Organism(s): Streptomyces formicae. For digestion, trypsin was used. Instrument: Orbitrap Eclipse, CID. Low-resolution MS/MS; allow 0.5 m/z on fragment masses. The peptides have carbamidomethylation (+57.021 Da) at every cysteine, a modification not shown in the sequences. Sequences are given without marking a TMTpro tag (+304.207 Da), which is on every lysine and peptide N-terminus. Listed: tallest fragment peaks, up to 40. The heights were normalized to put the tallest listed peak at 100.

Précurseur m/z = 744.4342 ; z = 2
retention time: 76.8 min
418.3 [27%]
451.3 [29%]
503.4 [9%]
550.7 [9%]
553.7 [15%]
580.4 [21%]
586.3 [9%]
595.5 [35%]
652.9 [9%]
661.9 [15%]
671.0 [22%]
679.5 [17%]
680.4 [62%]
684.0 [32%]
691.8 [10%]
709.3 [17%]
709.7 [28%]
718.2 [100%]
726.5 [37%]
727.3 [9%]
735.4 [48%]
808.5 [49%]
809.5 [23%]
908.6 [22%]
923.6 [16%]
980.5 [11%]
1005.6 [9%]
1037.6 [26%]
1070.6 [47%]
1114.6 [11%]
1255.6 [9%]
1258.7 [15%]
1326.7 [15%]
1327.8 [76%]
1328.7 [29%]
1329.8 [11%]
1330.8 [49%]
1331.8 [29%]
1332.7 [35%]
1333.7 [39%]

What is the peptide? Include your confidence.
{"LFDEVEK": 0.99}

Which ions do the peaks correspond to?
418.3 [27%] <b1>
451.3 [29%] <y1>
503.4 [9%] <unassigned>
550.7 [9%] <unassigned>
553.7 [15%] <unassigned>
580.4 [21%] <y2>
586.3 [9%] <unassigned>
595.5 [35%] <unassigned>
652.9 [9%] <unassigned>
661.9 [15%] <unassigned>
671.0 [22%] <unassigned>
679.5 [17%] <y3>
680.4 [62%] <b3>
684.0 [32%] <unassigned>
691.8 [10%] <unassigned>
709.3 [17%] <unassigned>
709.7 [28%] <unassigned>
718.2 [100%] <unassigned>
726.5 [37%] <unassigned>
727.3 [9%] <unassigned>
735.4 [48%] <prec-H2O^2+>
808.5 [49%] <y4>
809.5 [23%] <unassigned>
908.6 [22%] <b5>
923.6 [16%] <y5>
980.5 [11%] <unassigned>
1005.6 [9%] <unassigned>
1037.6 [26%] <b6>
1070.6 [47%] <y6>
1114.6 [11%] <unassigned>
1255.6 [9%] <unassigned>
1258.7 [15%] <unassigned>
1326.7 [15%] <unassigned>
1327.8 [76%] <unassigned>
1328.7 [29%] <unassigned>
1329.8 [11%] <unassigned>
1330.8 [49%] <unassigned>
1331.8 [29%] <unassigned>
1332.7 [35%] <unassigned>
1333.7 [39%] <unassigned>

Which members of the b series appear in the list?
b1, b3, b5 and b6.

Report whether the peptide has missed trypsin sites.
Missed cleavages: none.